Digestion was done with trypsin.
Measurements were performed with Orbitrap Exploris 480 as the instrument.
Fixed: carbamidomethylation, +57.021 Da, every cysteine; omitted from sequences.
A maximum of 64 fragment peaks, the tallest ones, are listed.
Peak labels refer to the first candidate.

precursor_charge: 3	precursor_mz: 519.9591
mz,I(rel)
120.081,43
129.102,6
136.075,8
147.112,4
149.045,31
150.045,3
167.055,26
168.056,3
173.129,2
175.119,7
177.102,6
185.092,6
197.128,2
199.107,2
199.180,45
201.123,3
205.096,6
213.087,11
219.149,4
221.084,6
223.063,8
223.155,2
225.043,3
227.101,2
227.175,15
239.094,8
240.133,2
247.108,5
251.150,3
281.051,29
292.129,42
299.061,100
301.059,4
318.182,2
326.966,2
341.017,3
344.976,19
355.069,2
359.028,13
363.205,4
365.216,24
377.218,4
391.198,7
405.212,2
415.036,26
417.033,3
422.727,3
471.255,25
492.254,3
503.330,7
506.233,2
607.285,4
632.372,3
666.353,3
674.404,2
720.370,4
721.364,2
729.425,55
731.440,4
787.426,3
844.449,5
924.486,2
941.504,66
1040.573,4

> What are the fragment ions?
175.12 (y1+ +R); 503.33 (y4+ +SLK); 632.37 (y5+ +E); 729.43 (y6+ +P); 365.22 (y6++); 844.45 (y7+ +D); 422.73 (y7++); 941.50 (y8+ +P); 471.26 (y8++); 1040.57 (y9+ +V); 666.35 (y12++ +SGF); 227.18 (b2+ +IL); 924.49 (y8-NH3+); 199.18 (a2+); 173.13 (int LS-CO); 185.09 (int PD-CO); 197.13 (int VP); 199.11 (int PE-CO); 201.12 (int LS); 213.09 (int PD); 227.10 (int PE); 292.13 (int SGF); 391.20 (int SGFV); 405.21 (int LSGF); 120.08 (immonium F)

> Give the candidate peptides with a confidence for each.
ILSGFVPDPESLKR (prob. 99%)
Probable second peptide in the scan: GFLIDGYPR/2 at m/z 519.27, with 205.10 (b2+); 318.18 (b3+); 492.25 (y4+); 607.29 (y5+); 720.37 (y6+)